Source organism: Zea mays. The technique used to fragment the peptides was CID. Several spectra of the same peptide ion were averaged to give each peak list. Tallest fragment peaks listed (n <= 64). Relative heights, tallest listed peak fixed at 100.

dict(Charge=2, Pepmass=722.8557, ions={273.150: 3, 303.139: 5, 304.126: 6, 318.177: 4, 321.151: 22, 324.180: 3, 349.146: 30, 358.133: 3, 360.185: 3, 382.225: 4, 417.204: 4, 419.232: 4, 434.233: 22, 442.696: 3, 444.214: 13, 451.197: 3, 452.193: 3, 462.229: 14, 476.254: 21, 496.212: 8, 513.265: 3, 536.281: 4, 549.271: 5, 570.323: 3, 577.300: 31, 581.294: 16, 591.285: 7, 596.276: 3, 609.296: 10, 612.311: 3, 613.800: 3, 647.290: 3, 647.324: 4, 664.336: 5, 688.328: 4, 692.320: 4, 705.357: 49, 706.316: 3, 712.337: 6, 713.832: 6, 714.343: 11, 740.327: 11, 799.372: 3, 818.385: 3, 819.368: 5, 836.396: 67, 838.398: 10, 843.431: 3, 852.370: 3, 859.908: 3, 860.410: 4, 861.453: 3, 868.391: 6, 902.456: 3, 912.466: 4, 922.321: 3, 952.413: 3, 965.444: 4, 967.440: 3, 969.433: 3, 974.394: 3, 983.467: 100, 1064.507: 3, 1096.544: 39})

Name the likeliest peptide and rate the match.
GSGFIFMQTGPFR
Estimated confidence: very strong, 99%

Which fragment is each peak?
ion	m/z
y3	419.23
y4	476.25
y5	577.30
y6	705.36
y7	836.40
y8	983.47
y9	1096.54
b4	349.15
b5	462.23
b6	609.30
b7	740.33
b8	868.39
b9	969.43
y6-NH3	688.33
y7-H2O	818.39
y7-NH3	819.37
y8-H2O	965.44
y10-NH3^2	613.80
b5-H2O	444.21
b6-H2O	591.29
b9-NH3	952.41
a4	321.15
a5	434.23
a6	581.29
a7	712.34
precursor-H2O^2	713.83
int(GFI)	318.18

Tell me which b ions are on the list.
b4, b5, b6, b7, b8 and b9.